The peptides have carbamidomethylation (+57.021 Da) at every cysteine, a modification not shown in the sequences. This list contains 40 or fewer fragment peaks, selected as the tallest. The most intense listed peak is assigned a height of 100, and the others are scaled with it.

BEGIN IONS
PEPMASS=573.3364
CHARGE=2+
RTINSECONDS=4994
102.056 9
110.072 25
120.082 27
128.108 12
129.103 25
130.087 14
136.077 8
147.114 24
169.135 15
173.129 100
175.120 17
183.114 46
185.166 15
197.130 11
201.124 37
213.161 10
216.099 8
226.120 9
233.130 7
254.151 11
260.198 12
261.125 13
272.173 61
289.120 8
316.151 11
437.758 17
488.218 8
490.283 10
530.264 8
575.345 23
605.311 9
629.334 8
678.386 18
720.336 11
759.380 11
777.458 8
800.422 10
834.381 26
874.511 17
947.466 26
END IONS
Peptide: VTAPVFDAVVK (99%)
Elemental formula: C54H88N12O15 | Intensity explained: 52% | Bond coverage: 5 of 10 | Residues the ladder does not order: V1-T2, F6-V10
Fragment matches:
a_2: 173.13
b_2-H2O: 183.11
b_2: 201.12
Imm-F: 120.08
y_1-H2O: 129.10
y_1: 147.11
y_6: 678.39
y_8: 874.51
y_8 2+: 437.76
int PV-CO: 169.14
y_1-NH3: 130.09
b_3-H2O: 254.15
int PV: 197.13
int PVFDA: 530.26
int PVFDAV: 629.33
y_7: 777.46
Likely also present: SILNDDMLAR/2 at m/z 574.30, with y_1 175.12, y_4 490.28, y_5 605.31, y_6 720.34, y_7 834.38, y_8 947.47

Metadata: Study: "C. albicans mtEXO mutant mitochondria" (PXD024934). Taxon: Candida albicans. Recorded for this sample: material: isolated mitochondria; extract: FASP trypsin digest. The proteins had been digested by trypsin. These are HCD spectra acquired on LTQ Orbitrap Elite.